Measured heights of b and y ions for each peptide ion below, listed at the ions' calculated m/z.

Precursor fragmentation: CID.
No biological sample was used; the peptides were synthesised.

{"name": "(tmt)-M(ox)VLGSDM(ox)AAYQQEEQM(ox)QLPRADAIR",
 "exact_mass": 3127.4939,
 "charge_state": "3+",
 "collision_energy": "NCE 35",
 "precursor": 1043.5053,
 "productMz": [359.240,995.474,1141.039,1385.638],
 "i": [333,667,667,1000],
 "annotation": ["y3","b7","y19^2","b22^2"]}

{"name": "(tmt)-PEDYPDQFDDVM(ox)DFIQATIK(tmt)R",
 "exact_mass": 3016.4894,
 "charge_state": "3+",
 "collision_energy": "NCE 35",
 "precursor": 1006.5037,
 "productMz": [456.266,473.306,571.292,603.382,734.356,783.947,817.546,841.461,945.604,946.436,972.509,1036.538,1074.494,1094.051,1142.578,1205.757,1224.109,1281.623,1320.784,1336.589,1422.196,1451.616],
 "i": [83,83,1000,667,333,167,83,333,167,500,167,250,83,83,167,83,917,83,83,167,167,250],
 "annotation": ["b2","y6^2","b3","y8^2","b4","y11^2","y5","y12^2","y6","b6","y14^2","y15^2","b7","y16^2","y17^2","y8","y18^2","y19^2","y9","b9","b20^2","b10"]}

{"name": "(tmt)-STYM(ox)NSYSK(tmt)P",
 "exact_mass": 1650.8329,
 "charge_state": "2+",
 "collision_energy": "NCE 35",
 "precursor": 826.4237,
 "productMz": [723.424,728.349,768.892,810.456],
 "i": [188,62,1000,62],
 "annotation": ["y4","b4","b9^2","y5"]}

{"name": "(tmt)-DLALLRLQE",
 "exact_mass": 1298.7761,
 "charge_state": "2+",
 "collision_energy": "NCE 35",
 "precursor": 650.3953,
 "productMz": [273.156,276.119,345.197,389.203,456.297,458.281,512.839,529.318,545.304,576.869,642.402,658.388,755.486,771.472,842.509,911.588,955.594,1024.672],
 "i": [136,23,841,23,864,318,159,682,136,795,773,159,477,318,545,45,1000,45],
 "annotation": ["y4^2","y2","b1","y3","b6^2","b2","b7^2","b3","y4","b8^2","b4","y5","b5","y6","y7","b6","y8","b7"]}

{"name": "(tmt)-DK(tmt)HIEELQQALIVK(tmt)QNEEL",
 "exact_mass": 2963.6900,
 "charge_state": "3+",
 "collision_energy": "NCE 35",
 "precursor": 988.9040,
 "productMz": [345.197,420.261,476.803,541.324,544.811,601.353,605.845,632.289,657.895,662.387,702.455,726.417,757.443,790.446,821.472,825.964,839.514,882.506,939.048,942.536,952.598,1063.599,1081.641,1088.615,1167.212,1201.699,1210.683,1231.241,1288.262,1310.757,1314.783,1323.767,1352.784,1385.820,1417.305,1451.826,1513.879,1579.884,1641.937,1650.922],
 "i": [60,20,30,70,20,10,130,20,20,140,20,300,90,530,170,720,30,1000,570,40,30,10,30,380,250,230,30,80,20,60,160,40,10,100,10,40,40,10,10,10],
 "annotation": ["b1","b3^2","b4^2","b5^2","y7^2","y8^2","b6^2","y5","y9^2","b7^2","b2","b8^2","y11^2","b9^2","y12^2","b10^2","b3","b11^2","b12^2","y14^2","b4","y16^2","b5","y7","b14^2","y8","b6","b15^2","b16^2","y18^2","y9","b7","b17^2","y10","b18^2","b8","y11","b9","y12","b10"]}

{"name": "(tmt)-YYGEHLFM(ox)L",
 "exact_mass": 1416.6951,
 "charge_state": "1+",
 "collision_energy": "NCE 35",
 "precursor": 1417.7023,
 "productMz": [556.297,613.318,676.349,742.361,862.413,879.420,992.504,1025.476,1139.572,1286.608],
 "i": [70,80,50,430,80,590,1000,140,1000,580],
 "annotation": ["b2","b3","y5","b4","y7","b5","b6","y8","b7","b8"]}

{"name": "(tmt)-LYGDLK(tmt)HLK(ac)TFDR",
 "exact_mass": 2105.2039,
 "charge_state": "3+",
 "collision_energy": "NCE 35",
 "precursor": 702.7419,
 "productMz": [343.254,437.214,479.759,506.318,538.262,563.339,574.858,643.387,658.388,678.366,708.367,714.930,772.443,784.982,791.450,800.954,821.452,835.506,882.486,909.040,958.510,966.553,1148.708],
 "i": [180,20,20,40,40,90,120,240,40,600,80,530,20,80,30,60,80,30,250,30,120,1000,20],
 "annotation": ["b1","y3","y7^2","b2","y4","b3","b6^2","b7^2","y8^2","b4","y5","y9^2","y10^2","b9^2","b5","y11^2","y6","b10^2","y12^2","b11^2","y7","b12^2","b6"]}

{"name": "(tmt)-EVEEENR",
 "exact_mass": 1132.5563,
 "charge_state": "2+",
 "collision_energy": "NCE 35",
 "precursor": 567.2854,
 "productMz": [175.119,289.162,359.213,418.204,458.281,547.247,587.324,676.290,716.366,775.358,845.409,959.452],
 "i": [60,600,180,240,190,350,380,80,570,220,1000,230],
 "annotation": ["y1","y2","b1","y3","b2","y4","b3","y5","b4","y6","b5","b6"]}

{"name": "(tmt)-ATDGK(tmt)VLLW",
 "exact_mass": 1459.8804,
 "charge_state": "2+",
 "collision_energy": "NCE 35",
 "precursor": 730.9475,
 "productMz": [301.207,402.255,466.284,515.818,517.282,572.361,628.903,931.561,944.613,1030.630,1059.640,1143.714,1160.688],
 "i": [40,20,80,260,420,760,1000,10,360,20,30,20,40],
 "annotation": ["b1","b2","b5^2","b6^2","b3","b7^2","b8^2","b5","y6","b6","y7","b7","y8"]}

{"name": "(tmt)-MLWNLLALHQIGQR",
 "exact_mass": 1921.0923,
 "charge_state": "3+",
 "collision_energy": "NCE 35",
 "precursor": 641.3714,
 "productMz": [301.174,303.178,360.199,361.211,369.704,426.246,461.764,473.283,474.295,518.307,574.849,601.342,631.870,660.374,661.386,725.416,738.401,774.417,781.452,810.468,851.485,874.498,887.501,922.522,1000.585,1035.606,1071.622,1148.690,1184.706],
 "i": [30,30,210,80,360,100,160,370,210,120,80,650,200,90,180,500,1000,680,190,70,370,160,630,570,160,110,280,10,270],
 "annotation": ["y5^2","y2","y3","b1","y6^2","y7^2","y8^2","y4","b2","y9^2","y10^2","y5","y11^2","b3","b9^2","b10^2","y6","b4","y13^2","b12^2","y7","b13^2","b5","y8","b6","y9","b7","y10","b8"]}

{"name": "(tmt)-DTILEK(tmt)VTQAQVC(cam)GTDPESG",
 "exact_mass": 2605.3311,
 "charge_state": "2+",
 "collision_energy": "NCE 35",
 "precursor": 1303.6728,
 "productMz": [559.329,672.413,779.466,801.456,822.293,843.496,893.030,921.362,973.045,1001.556,1052.080,1109.593,1120.458,1158.120,1158.714,1222.641,1257.782,1266.157,1358.830,1486.888,1557.925,1685.984,1785.052,1805.890,1945.083],
 "i": [10,20,40,30,30,120,130,10,80,40,60,1000,10,10,60,70,90,30,30,80,60,70,70,10,10],
 "annotation": ["b3","b4","b10^2","b5","y8","b11^2","b12^2","y9","b13^2","b14^2","b15^2","b16^2","y11","b17^2","b6","b18^2","b7","b19^2","b8","b9","b10","b11","b12","y15","b13"]}

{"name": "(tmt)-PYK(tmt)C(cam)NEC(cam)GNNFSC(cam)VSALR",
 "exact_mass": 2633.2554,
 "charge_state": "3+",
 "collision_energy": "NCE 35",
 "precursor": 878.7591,
 "productMz": [359.240,424.276,446.272,490.286,504.291,545.341,561.312,612.793,625.834,692.808,705.371,734.360,757.330,791.381,792.403,814.351,847.544,848.403,894.367,921.937,939.472,965.453,1007.575,1045.468,1053.515,1072.995,1095.003,1121.618,1138.519,1154.527,1167.557,1174.037,1224.579,1230.579,1250.660,1384.610,1410.691,1467.713,1513.652,1581.755,1627.695,1787.726],
 "i": [40,70,80,100,60,50,290,40,440,60,340,100,10,300,570,120,340,1000,10,410,240,240,20,160,170,110,140,50,120,100,90,110,240,570,60,190,20,20,50,20,30,40],
 "annotation": ["y3","b3^2","y4","b2","b4^2","y5","b5^2","y11^2","b6^2","y12^2","y6","b8^2","y13^2","b9^2","y7","y14^2","b3","b10^2","y15^2","b11^2","y8","b12^2","b4","b13^2","y9","y16^2","b14^2","b5","b15^2","y17^2","y10","b16^2","y11","b17^2","b6","y12","b7","b8","y13","b9","y14","y15"]}

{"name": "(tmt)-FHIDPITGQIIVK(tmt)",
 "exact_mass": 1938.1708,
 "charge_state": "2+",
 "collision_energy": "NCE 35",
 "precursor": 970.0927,
 "productMz": [376.276,377.239,475.344,476.776,514.298,588.428,599.392,619.840,627.382,676.382,701.512,732.924,742.409,782.458,829.571,839.461,886.592,952.545,987.640,1100.724,1110.615,1197.777,1238.673,1312.804,1351.757,1425.888,1464.841,1562.947,1563.910],
 "i": [110,90,80,20,170,90,40,40,120,30,40,10,1000,70,20,10,80,70,70,10,10,880,40,180,40,60,50,50,90],
 "annotation": ["y1","b1","y2","b6^2","b2","y3","y9^2","b9^2","b3","b10^2","y4","b11^2","b4","b12^2","y5","b5","y6","b6","y7","y8","b8","y9","b9","y10","b10","y11","b11","y12","b12"]}